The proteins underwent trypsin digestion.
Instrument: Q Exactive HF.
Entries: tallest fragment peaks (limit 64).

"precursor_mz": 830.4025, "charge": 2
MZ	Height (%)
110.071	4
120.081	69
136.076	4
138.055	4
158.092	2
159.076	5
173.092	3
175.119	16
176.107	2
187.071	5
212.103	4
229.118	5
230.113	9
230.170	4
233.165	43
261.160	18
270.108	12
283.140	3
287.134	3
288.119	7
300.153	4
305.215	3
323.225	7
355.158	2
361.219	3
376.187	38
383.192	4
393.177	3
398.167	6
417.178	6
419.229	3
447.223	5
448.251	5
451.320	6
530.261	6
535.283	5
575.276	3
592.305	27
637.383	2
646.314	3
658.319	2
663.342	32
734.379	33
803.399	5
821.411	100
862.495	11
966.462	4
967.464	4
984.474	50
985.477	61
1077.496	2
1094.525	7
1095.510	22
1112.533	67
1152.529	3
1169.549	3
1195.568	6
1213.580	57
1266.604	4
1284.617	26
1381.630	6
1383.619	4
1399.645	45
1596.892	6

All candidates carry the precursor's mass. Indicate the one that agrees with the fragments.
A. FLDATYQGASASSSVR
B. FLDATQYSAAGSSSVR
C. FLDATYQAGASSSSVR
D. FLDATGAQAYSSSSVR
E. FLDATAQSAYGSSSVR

B - FLDATQYSAAGSSSVR.

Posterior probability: 99%
Interpreted peaks:
120.081  immonium F
136.076  immonium Y
158.092  y1-NH3
159.076  int. SA
173.092  int. AT
175.119  y1
187.071  int. DA
212.103  int. TQ-H2O
229.118  int. LD
230.113  int. TQ
233.165  a2
261.160  b2
270.108  int. DAT-H2O
287.134  int. SAAG
288.119  int. DAT
300.153  int. LDA
361.219  y3
376.187  b3
393.177  int. TQY
419.229  a4
447.223  b4
448.251  y4
530.261  b5-H2O
535.283  y5
575.276  y6-NH3
592.305  y6
646.314  y7-NH3
658.319  b6-H2O
663.342  y7
734.379  y8
803.399  y9-H2O
821.411  y9
966.462  y10-H2O
967.464  y10-H2O 13C
984.474  y10
985.477  y10 13C
1094.525  y11-H2O
1095.510  y11-NH3
1112.533  y11
1195.568  y12-H2O
1213.580  y12
1266.604  y13-H2O
1284.617  y13
1381.630  y14-H2O
1399.645  y14